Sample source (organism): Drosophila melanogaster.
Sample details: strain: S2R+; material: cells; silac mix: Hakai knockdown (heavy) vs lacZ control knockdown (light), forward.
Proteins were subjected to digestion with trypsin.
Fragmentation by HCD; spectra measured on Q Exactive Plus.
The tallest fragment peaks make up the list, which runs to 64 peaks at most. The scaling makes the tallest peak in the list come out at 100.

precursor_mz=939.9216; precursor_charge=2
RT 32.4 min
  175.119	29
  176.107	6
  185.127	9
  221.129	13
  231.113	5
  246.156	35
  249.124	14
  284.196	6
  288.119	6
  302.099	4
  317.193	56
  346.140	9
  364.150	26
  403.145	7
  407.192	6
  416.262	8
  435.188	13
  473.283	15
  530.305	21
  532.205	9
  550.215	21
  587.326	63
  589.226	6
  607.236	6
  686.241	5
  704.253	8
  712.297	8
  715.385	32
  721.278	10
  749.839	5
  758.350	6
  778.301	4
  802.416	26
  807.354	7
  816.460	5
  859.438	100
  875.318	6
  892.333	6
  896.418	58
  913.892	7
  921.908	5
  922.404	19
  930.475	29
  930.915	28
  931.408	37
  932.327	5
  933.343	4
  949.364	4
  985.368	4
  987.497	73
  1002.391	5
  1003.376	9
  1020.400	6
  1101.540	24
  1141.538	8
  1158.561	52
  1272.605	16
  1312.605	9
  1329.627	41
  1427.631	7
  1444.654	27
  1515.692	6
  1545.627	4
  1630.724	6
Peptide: FTDADGNGNGAGSQGGGVAAR [0.99]
Modifications: none
Chemical formula: C74H115N27O31
Mass error: +1.8 ppm
Share of listed intensity explained: 87%
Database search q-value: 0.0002
Stretches of unproven order: F1-T2
Annotation:
ion	m/z
y1	175.12
a2	221.13
b2-H2O	231.11
y2	246.16
b2	249.12
internal TDA	288.12
internal DAD	302.10
y3	317.19
b3-H2O	346.14
b3	364.15
internal TDAD	403.15
a4	407.19
y4	416.26
b4	435.19
y5	473.28
y6	530.31
b5-H2O	532.21
b5	550.22
y7	587.33
b6-H2O	589.23
b6	607.24
b7-NH3	704.25
y8	715.39
b7	721.28
y18-NH3 2+	749.84
y18 2+	758.35
b8	778.30
y9	802.42
y19-NH3 2+	807.35
y10	859.44
b9-NH3	875.32
y11	930.48
precursor-H2O 2+	930.92
precursor-NH3 2+	931.41
b10	949.36
y12	987.50
b11-H2O	1002.39
b11-NH3	1003.38
b11	1020.40
y13	1101.54
y14-NH3	1141.54
y14	1158.56
y15	1272.61
y16-NH3	1312.61
y16	1329.63
y17-NH3	1427.63
y17	1444.65
y18	1515.69
b18-NH3	1545.63
y19	1630.72